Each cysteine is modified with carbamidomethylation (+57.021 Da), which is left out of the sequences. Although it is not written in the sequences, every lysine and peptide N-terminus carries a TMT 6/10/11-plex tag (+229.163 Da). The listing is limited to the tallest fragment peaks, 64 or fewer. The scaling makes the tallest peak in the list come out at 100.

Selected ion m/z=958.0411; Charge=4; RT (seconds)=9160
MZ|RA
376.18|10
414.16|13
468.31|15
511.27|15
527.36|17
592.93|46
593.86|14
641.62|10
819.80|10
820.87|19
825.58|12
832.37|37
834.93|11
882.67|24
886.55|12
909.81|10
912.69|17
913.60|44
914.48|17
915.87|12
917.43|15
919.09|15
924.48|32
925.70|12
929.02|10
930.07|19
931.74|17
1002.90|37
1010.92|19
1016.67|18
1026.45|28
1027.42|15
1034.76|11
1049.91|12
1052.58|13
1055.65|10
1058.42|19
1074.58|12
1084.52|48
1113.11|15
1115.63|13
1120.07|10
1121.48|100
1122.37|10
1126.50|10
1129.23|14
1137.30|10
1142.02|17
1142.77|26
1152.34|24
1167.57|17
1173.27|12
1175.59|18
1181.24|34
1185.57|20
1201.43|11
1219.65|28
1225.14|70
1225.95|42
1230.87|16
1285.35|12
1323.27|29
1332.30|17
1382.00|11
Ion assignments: b23(3+) = 1121.48 | b15(2+) = 1084.52 | y8(2+) = 592.93 | b12(2+) = 913.60 | y15(2+) = 1002.90 | y12(2+) = 832.37 | y16(2+) = 1181.24 | y6 = 924.48 | b14(2+) = 1026.45 | b3 = 527.36 | b8 = 1167.57 | y17(2+) = 1230.87 | y4 = 468.31 | b2 = 414.16 | y5 = 825.58 | b17(2+) = 1201.43 | b16(2+) = 1120.07
Candidates:
1. IAILHENFTTVKPEDAYEDFIVKPPVR: 0.99
PTMs: only the fixed ones; Chemical formula: C170[13C]12H285N38[15N]3O48; Calculated monoisotopic mass: 3828.1434 Da; Precursor error: -2.1 ppm; Explained intensity: 39%; Bonds covered: 14 of 26; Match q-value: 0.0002; Organism: Homo sapiens; Order not shown by the fragments: I1-A2, L4-F8, P13-E14, E18-D19, F20-I21, P24-R27

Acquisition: Source species: Homo sapiens. Peptides were produced with trypsin as the protease. MS instrument: Orbitrap Fusion | fragmentation: CID. The fragment scans are low resolution (about ±0.5 m/z).